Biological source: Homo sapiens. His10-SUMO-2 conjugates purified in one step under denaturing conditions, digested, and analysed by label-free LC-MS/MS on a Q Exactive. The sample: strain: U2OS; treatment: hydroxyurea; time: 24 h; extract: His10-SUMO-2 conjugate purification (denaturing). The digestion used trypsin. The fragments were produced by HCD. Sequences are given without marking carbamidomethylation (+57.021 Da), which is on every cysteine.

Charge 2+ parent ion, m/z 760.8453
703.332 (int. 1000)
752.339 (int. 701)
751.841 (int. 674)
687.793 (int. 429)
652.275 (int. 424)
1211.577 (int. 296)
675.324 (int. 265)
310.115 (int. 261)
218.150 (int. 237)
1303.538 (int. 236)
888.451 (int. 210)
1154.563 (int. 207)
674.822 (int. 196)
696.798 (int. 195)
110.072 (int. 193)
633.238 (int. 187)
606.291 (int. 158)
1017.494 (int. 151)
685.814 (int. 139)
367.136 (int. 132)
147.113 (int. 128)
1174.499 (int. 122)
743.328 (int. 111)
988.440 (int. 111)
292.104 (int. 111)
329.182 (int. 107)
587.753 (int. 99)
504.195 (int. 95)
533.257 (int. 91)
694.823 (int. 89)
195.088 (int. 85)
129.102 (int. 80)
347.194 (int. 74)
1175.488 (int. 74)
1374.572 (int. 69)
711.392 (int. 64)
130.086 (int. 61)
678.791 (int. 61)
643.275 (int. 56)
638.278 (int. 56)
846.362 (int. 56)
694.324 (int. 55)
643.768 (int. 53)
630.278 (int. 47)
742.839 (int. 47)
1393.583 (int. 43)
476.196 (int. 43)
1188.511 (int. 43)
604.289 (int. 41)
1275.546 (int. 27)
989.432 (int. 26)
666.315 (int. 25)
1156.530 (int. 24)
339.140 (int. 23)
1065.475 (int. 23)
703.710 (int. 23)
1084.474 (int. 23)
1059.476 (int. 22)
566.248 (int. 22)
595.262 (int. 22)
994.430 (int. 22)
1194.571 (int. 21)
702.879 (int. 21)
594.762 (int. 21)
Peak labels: 110.072 = imm. H, 129.102 = y1-H2O, 130.086 = y1-NH3, 147.113 = y1, 195.088 = internal GH, 218.150 = y2, 292.104 = b3-H2O, 310.115 = b3, 329.182 = y3-H2O, 339.140 = a4, 347.194 = y3, 367.136 = b4, 504.195 = b5, 533.257 = y5, 587.753 = b12^2, 604.289 = y6, 606.291 = y12^2, 633.238 = b6, 643.275 = b13-H2O^2, 643.768 = b13-NH3^2, 652.275 = b13^2, 666.315 = y13-NH3^2, 674.822 = y13^2, 675.324 = y7, 678.791 = b14-H2O^2, 687.793 = b14^2, 694.324 = y14-H2O^2, 694.823 = y14-NH3^2, 703.332 = y14^2, 751.841 = p-H2O^2, 752.339 = p-NH3^2, 846.362 = b8, 888.451 = y9, 988.440 = b10, 1017.494 = y10, 1154.563 = y11, 1174.499 = b12, 1211.577 = y12, 1275.546 = a13, 1303.538 = b13, 1374.572 = b14
Plausible peptides:
1) DGHGHEGRAAGEEAK: confident
Modifications: none
Elemental formula: C60H93N23O24
Calculated mass: 1519.6764 Da
Intensity explained: 87%
Bond coverage: 12 of 14
Protein: Autism susceptibility gene 2 protein (AUTS2, Q8WXX7)
Protein positions: 920-934
Neutral mass: 1519.676 Da
Stretches of unproven order: G7-R8, G11-E12